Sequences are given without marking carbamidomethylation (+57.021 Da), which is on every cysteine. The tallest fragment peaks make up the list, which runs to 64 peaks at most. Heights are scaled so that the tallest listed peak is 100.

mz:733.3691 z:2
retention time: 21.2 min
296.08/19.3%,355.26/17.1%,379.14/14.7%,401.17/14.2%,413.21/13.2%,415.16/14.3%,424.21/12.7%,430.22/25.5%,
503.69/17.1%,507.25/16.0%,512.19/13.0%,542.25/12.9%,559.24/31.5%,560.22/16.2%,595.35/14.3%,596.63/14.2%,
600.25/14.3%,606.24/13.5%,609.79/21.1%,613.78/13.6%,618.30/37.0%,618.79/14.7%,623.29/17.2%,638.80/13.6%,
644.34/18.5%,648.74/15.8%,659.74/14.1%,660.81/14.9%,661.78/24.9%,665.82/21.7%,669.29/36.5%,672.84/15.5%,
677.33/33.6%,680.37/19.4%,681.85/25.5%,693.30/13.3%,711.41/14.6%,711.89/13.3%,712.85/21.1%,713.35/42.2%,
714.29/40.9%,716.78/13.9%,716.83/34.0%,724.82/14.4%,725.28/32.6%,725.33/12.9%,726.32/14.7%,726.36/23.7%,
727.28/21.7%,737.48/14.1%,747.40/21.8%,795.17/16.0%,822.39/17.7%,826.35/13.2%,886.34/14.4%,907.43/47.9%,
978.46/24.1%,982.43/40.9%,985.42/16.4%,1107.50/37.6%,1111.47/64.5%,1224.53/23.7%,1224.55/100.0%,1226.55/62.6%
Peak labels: y7 at 822.39 | y8 +C at 982.43 | y9 +E at 1111.47 | y10 +L at 1224.55 | b3 +LKL at 355.26 | b5 +EC at 644.34 | b10++ at 609.79
Possible sequences:
- LKLECDVTCVTK (probable)
Monoisotopic mass: 1464.7316 Da | Precursor mass error: -5.4 ppm | Cleavages seen: 5 of 11 | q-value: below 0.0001 | Neutral mass: 1464.724 Da

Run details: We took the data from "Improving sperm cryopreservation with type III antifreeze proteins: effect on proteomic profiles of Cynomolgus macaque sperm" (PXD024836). Sample conditions: organism: Macaca fascicularis; material: sperm. The proteins underwent trypsin digestion. Spectrometer: timsTOF Pro.